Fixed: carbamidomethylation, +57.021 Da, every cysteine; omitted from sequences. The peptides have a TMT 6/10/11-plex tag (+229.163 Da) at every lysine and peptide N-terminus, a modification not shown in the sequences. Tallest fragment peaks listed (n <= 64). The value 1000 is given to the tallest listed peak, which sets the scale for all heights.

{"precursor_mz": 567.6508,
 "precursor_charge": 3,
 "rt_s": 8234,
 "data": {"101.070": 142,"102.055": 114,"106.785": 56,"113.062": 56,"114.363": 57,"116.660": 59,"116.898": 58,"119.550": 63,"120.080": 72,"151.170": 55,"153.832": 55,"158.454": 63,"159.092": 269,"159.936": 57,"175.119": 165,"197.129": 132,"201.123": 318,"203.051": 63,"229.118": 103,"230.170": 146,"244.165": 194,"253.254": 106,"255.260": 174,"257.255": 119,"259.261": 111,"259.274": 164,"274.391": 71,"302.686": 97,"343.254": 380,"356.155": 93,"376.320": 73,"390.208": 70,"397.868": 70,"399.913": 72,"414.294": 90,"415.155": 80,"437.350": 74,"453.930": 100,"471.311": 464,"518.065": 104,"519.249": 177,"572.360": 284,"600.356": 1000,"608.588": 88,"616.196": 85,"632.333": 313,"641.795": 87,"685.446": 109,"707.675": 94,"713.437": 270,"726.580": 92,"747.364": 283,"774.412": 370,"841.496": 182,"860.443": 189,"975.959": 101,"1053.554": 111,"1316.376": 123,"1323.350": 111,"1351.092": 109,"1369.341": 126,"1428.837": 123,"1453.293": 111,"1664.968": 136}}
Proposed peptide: LQELQIDLEQSR
P(correct): 0.99
Modifications: only the fixed ones
Theoretical neutral mass: 1699.9308 Da
Share of listed intensity explained: 45%
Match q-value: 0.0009
From protein: Ribosome-binding protein 1 (MGAL_10B058790, A0A8B6CZE9)
Neutral mass: 1699.931 Da
Stretches of unproven order: Q10-S11
Annotation: 175.119 [y1], 390.208 [y3], 519.249 [y4], 632.333 [y5], 747.364 [y6], 860.443 [y7], 343.254 [b1], 471.311 [b2], 600.356 [b3], 713.437 [b4], 841.496 [b5], 572.360 [a3], 685.446 [a4], 101.070 [Q immonium], 102.055 [E immonium], 230.170 [cleaved tag]

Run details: The sample is from Mytilus galloprovincialis. The sample: run type: fraction series; material: hemocytes; tmt mix: 5 control and 5 Vibrio splendidus infected pools; fraction: high pH fraction 4. The proteins had been digested by trypsin. For these measurements the instrument was LTQ Orbitrap Elite.